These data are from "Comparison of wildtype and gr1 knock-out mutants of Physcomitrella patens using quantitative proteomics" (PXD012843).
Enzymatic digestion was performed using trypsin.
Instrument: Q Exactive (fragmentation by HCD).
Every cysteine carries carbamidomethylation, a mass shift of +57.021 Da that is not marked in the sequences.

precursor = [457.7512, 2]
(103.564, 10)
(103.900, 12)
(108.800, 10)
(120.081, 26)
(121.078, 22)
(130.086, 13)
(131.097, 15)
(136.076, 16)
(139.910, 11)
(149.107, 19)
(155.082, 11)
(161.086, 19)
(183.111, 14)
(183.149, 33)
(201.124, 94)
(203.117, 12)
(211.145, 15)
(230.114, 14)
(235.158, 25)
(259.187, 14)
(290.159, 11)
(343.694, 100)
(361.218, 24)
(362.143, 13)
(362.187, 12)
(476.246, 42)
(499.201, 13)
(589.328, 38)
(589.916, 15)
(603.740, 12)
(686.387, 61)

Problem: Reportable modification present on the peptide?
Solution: Modifications to report: none.

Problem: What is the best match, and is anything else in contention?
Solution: DLPLDVSR
Match probability: 98%

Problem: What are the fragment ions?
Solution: y_3 (361.22); y_4 (476.25); y_5 (589.33); y_6 (686.39); y_6++ (343.69); y_4-NH3++ (230.11); a_2 (201.12); internal LP-CO (183.15); internal LP (211.15)

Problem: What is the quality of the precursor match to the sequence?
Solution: The deviation from the calculated m/z of 457.7507 is +1.0 ppm.

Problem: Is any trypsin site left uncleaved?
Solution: None.

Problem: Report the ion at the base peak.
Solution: m/z 343.694 is labelled y_6++, which refers to the last 6 residues (PLDVSR), charge 2+.